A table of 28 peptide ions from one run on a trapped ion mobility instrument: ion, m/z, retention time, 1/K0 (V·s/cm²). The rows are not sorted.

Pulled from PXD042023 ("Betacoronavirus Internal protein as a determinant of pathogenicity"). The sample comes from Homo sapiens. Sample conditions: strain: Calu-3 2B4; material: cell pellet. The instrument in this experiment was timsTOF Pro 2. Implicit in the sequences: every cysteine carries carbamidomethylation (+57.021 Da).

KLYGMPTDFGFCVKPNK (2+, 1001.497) RT 37.8 min; 1/K0 = 1.163
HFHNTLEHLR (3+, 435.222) RT 12.2 min; 1/K0 = 0.755
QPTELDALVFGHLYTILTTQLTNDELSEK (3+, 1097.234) RT 57.7 min; 1/K0 = 1.086
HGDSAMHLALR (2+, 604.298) RT 16.9 min; 1/K0 = 0.920
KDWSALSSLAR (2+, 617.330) RT 31.0 min; 1/K0 = 0.933
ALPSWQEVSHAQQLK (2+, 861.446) RT 33.4 min; 1/K0 = 1.164
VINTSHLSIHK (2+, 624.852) RT 14.8 min; 1/K0 = 0.933
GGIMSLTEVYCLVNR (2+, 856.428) RT 50.3 min; 1/K0 = 1.098
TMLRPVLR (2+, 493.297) RT 21.5 min; 1/K0 = 0.839
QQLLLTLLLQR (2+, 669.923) RT 52.1 min; 1/K0 = 0.999
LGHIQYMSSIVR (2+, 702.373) RT 30.6 min; 1/K0 = 0.982
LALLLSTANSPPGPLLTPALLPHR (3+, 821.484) RT 51.4 min; 1/K0 = 1.032
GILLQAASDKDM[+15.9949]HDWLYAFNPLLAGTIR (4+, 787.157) RT 52.5 min; 1/K0 = 0.998
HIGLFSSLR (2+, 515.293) RT 30.7 min; 1/K0 = 0.870
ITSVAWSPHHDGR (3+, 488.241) RT 16.3 min; 1/K0 = 0.812
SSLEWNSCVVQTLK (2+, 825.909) RT 39.6 min; 1/K0 = 1.134
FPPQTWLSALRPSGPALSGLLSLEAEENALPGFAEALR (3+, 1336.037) RT 57.8 min; 1/K0 = 1.208
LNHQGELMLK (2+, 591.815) RT 18.3 min; 1/K0 = 0.916
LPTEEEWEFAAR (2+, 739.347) RT 38.6 min; 1/K0 = 1.014
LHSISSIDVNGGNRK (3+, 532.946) RT 16.4 min; 1/K0 = 0.832
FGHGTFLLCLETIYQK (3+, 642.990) RT 46.1 min; 1/K0 = 0.882
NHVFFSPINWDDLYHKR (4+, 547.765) RT 40.4 min; 1/K0 = 0.807
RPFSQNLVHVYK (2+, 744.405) RT 22.3 min; 1/K0 = 1.004
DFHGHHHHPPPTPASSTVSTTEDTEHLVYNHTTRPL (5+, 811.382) RT 25.9 min; 1/K0 = 1.032
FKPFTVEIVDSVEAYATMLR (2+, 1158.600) RT 55.8 min; 1/K0 = 1.278
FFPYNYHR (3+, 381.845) RT 24.8 min; 1/K0 = 0.717
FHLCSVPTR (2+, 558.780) RT 21.8 min; 1/K0 = 0.879
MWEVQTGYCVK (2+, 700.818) RT 34.0 min; 1/K0 = 0.966